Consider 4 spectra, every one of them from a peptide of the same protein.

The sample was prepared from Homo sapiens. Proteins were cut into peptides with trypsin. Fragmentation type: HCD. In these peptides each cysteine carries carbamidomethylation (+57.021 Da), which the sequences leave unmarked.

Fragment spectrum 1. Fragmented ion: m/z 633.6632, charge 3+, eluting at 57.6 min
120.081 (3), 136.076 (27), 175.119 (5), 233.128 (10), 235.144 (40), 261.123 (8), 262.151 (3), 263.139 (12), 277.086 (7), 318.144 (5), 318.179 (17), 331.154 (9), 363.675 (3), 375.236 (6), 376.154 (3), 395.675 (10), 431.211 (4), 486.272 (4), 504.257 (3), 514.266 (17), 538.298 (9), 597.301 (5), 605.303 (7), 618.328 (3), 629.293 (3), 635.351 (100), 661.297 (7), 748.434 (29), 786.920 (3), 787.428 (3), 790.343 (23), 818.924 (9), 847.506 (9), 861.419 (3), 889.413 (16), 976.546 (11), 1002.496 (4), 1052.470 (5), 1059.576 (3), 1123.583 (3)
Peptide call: YVPYGPVM(ox)EVLPYLSR - 0.99
Peak labels:
635.351: y5
235.144: a2
748.434: y6
136.076: imm Y
318.179: y5++
514.266: internal-PYGPV
263.139: b2
976.546: y8
233.128: internal-PY-CO
538.298: y4
818.924: y14++
847.506: y7
261.123: internal-PY
661.297: internal-PYGPVM(ox)
277.086: internal-M(ox)E
375.236: y3
1052.470: b9
175.119: y1
318.144: internal-PYG
618.328: y5-NH3
1123.583: y9
787.428: y14-CH4SO++ isotope
262.151: y2
376.154: internal-VM(ox)E
786.920: y14-CH4SO++

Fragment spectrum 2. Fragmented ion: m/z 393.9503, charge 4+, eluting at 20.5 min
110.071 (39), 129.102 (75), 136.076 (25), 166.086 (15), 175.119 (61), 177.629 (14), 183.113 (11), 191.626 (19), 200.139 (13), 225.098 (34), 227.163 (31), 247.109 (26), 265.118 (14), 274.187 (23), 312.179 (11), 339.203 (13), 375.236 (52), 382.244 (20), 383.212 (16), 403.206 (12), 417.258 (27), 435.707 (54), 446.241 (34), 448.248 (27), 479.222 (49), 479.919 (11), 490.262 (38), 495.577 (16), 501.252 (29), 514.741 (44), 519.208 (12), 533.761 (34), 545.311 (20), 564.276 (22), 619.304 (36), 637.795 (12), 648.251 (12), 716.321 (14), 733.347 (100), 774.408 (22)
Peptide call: AKVM(ox)VASHNEDTVR - 0.99
Peak labels:
733.347: y6
175.119: y1
435.707: y7++
375.236: y3
479.222: y8++
514.741: y9++
110.071: imm H
490.262: y4
619.304: y5
225.098: internal-SH
446.241: b4
501.252: y13+++
247.109: internal-VM(ox)
274.187: y2
564.276: y10++
382.244: b4-CH4SO
545.311: b5
716.321: y6-NH3
200.139: b2
637.795: y11++
183.113: b2-NH3

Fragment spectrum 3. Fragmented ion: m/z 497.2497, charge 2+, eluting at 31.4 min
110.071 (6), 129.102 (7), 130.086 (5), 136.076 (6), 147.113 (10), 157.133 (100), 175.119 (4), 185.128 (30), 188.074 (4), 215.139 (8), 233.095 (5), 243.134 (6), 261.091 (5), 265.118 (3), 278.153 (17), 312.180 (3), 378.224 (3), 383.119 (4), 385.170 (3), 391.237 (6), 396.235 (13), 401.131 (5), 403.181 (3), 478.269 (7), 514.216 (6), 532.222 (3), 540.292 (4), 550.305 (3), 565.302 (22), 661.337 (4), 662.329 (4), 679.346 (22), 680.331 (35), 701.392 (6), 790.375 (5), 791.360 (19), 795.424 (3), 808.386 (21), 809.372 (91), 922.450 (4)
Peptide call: ALEN(deam)SSLMK - 0.95
Peak labels:
157.133: a2
809.372: y7
680.331: y6
185.128: b2
565.302: y5
791.360: y7-H2O
278.153: y2
147.113: y1
215.139: internal-LE-CO
129.102: y1-H2O
478.269: y4
391.237: y3
243.134: internal-LE
130.086: y1-NH3
922.450: y8
403.181: internal-N(deam)SSL

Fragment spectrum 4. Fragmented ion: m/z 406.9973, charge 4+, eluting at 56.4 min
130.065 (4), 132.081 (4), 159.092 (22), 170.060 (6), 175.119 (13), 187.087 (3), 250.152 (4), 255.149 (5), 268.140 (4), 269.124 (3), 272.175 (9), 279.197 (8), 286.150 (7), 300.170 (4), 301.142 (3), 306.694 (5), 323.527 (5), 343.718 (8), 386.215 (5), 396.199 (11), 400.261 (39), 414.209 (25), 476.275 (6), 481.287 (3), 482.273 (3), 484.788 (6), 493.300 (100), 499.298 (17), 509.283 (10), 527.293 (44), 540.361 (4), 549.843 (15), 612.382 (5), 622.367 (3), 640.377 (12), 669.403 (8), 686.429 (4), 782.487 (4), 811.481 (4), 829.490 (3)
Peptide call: ERQLLWLELLRR - 0.99
Peak labels:
493.300: y7++
527.293: b4
400.261: y6++
414.209: b3
159.092: imm W
499.298: a4
549.843: y8++
175.119: y1
640.377: b5
396.199: b3-H2O
509.283: b4-H2O
272.175: internal-LW-CO
279.197: y4++
669.403: y5-NH3
343.718: y5++
286.150: b2
484.788: y7-NH3++
612.382: a5
386.215: a3
300.170: internal-LW
686.429: y5
782.487: y6-NH3
540.361: y4-NH3
268.140: b2-H2O
269.124: b2-NH3
622.367: b5-H2O

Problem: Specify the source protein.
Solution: Proline dehydrogenase 1, mitochondrial (PRODH, O43272).

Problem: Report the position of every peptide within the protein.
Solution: AKVMVASHNEDTVR (491-504), YVPYGPVMEVLPYLSR (548-563), ALENSSLMK (565-573), ERQLLWLELLRR (578-589).

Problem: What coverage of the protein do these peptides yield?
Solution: Sequence coverage is 8% (51 of 600 residues).